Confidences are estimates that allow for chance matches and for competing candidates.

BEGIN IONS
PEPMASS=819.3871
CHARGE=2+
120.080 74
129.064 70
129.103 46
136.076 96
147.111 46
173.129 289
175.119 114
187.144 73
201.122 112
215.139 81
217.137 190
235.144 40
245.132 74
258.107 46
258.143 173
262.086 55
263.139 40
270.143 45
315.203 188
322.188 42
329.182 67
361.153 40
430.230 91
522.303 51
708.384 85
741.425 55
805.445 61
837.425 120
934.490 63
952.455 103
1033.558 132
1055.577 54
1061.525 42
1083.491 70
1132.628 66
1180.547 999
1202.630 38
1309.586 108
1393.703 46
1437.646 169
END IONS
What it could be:
1. SIGAEPMDEWTVFR	secure, 99%
PTMs: none; Elemental formula: C73H108N18O23S; Error: +2.5 ppm; Matched intensity: 62%; Protein: Acetyltransferase (GNAT) family protein (SRIMR7_13245, A0ABY3YZH8); Protein positions: 131-144; Observed mass: 1636.760 Da; Stretches of unproven order: S1-I2, T11-V12
Peak identities: y1 175.12 | y2 322.19 | y4 522.30 | y5 708.38 | y6 837.43 | y7 952.46 | y8 1083.49 | y9 1180.55 | y10 1309.59 | y12 1437.65 | b2 201.12 | b3 258.14 | b4 329.18 | a2 173.13 | internal-GA 129.06 | internal-GAE 258.11 | imm F 120.08

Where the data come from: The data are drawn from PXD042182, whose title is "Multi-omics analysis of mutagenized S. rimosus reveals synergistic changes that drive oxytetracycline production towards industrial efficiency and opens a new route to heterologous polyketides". organism=Streptomyces rimosus subsp. rimosus. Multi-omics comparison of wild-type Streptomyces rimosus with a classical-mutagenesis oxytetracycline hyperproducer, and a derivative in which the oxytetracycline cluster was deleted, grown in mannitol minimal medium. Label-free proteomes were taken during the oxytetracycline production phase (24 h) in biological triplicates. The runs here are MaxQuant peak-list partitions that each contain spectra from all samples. Experimental condition: material: cells. Protease used: trypsin. The experiment used Q Exactive HF as its mass spectrometer. The software merged each recognised isotope cluster into one peak at charge 1.